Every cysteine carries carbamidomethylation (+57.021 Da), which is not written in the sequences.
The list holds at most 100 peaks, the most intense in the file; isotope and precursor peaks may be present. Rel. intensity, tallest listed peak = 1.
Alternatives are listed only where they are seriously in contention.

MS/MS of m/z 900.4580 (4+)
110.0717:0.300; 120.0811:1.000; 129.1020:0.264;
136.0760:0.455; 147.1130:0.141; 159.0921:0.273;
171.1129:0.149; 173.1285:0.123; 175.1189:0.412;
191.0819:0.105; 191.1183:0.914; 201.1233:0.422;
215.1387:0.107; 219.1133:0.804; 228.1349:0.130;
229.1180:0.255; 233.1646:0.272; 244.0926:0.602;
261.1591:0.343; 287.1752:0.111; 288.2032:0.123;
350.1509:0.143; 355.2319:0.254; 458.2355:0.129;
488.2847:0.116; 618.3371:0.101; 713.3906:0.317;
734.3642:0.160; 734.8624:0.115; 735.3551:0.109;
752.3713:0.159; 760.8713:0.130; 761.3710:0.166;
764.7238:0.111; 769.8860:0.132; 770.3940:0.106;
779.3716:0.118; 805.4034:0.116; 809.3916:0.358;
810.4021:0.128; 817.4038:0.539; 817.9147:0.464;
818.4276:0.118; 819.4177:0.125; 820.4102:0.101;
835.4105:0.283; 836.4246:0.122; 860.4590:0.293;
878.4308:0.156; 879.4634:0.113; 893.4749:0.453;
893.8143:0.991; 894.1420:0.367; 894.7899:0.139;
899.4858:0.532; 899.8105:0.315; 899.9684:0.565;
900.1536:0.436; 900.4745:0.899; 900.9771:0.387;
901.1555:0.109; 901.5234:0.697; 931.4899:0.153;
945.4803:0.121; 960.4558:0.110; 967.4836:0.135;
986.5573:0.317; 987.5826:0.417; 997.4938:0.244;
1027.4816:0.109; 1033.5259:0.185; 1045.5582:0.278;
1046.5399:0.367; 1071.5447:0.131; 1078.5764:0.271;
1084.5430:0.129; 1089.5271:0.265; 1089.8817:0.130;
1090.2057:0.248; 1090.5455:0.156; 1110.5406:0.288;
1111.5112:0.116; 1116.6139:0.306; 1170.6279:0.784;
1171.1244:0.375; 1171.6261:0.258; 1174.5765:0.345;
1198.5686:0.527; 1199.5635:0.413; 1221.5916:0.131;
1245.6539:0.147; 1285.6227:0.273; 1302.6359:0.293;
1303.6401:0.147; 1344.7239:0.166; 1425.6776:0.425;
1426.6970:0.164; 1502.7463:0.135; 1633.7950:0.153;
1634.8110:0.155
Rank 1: AFIGLESLEHLDLNNNAIMSIQENAFSQTHLK isolated at M+1
Probability correct: 0.80
Not ruled out: something else - 0.20
Peak identities: y1 147.1130; y6 713.3906; y7 860.4590; y8 931.4899; y9 1045.5582; y10 1174.5765; y11 1302.6359; y13 1502.7463; y14 1633.7950; y14^2 817.4038; y29^3 1089.5271; b2 219.1133; y1-H2O 129.1020; y11-NH3 1285.6227; y19-H2O^2 1071.5447; a2 191.1183; Imm-H 110.0717; Imm-F 120.0811; y11 M+1 1303.6401; y14 M+1 1634.8110

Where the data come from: Taxon: Homo sapiens. Enzyme: trypsin. Fragmentation: HCD.